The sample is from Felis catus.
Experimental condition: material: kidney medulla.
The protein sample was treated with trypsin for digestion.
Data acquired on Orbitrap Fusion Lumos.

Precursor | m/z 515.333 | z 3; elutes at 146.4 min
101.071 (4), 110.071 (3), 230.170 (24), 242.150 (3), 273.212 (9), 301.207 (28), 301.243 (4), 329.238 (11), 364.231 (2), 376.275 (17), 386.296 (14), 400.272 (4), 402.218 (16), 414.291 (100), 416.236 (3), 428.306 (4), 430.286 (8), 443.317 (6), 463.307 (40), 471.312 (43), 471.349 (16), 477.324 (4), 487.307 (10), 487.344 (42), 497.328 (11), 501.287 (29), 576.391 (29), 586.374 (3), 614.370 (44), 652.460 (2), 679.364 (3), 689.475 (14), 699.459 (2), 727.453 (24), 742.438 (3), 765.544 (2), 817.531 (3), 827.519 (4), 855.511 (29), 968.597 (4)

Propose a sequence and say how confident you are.
[+229.1629]-VGDIIQIISK[+229.1629]
Certainty: almost certain

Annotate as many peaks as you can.
Q immonium 101.07; intact tag 230.17; internal-IQ 242.15; a1 301.24; b1 329.24; y1 376.28; y2 463.31; b3 501.29; y3 576.39; a4 586.37; b4 614.37; y4 689.48; a5 699.46; b5 727.45; y5 817.53; a6 827.52; b6 855.51; b7 968.60

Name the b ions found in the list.
b1, b3, b4, b5, b6 and b7.

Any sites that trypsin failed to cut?
There are none.